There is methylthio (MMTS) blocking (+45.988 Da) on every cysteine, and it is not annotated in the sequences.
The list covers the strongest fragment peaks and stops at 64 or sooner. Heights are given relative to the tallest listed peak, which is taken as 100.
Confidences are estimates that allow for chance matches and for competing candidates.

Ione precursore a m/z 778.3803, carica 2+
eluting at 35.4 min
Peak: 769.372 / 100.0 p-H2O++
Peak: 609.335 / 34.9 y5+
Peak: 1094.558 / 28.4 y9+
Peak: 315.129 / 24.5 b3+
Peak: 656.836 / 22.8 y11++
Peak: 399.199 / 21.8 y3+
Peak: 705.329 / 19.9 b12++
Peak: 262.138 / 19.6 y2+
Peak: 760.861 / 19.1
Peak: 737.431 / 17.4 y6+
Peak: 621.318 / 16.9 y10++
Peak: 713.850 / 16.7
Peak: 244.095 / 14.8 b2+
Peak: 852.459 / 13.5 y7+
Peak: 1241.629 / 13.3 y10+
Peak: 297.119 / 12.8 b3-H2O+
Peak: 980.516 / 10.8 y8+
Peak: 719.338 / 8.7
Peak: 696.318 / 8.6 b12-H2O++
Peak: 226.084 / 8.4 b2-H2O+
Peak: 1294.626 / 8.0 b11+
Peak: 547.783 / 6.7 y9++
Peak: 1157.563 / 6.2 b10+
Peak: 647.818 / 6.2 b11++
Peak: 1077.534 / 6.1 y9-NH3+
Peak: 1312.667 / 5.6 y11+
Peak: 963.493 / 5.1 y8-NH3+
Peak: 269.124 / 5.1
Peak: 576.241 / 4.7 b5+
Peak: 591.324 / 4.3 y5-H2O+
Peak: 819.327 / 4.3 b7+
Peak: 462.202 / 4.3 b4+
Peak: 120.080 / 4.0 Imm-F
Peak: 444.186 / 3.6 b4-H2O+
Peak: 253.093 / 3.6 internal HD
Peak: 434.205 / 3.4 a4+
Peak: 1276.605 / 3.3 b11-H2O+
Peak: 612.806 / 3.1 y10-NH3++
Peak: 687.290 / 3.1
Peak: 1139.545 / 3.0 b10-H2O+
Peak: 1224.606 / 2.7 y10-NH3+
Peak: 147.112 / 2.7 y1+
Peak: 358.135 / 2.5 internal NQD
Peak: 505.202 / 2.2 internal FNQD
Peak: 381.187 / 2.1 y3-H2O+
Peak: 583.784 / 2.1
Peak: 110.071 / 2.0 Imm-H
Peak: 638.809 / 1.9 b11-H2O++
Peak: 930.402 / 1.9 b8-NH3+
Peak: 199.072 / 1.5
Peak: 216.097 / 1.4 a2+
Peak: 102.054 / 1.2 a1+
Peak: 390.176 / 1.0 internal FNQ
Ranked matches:
- ENAFNQDKPIHDK (prob. 99%)
Mods: none
Chemical formula: C67H102N20O23
Precursor error: +2.2 ppm
Share of listed intensity explained: 90%
Bond coverage: 10 of 12
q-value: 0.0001
Precursor neutral mass: 1554.746 Da

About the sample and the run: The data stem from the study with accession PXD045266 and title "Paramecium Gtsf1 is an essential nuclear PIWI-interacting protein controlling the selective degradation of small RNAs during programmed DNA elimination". Species: Paramecium triaurelia. Experimental condition: strain: 51; material: whole cells; time: about 1.5 h before onset of autogamy; extract: anti-FLAG immunoprecipitation. The protein sample was treated with trypsin for digestion. The data come from LTQ Orbitrap Elite.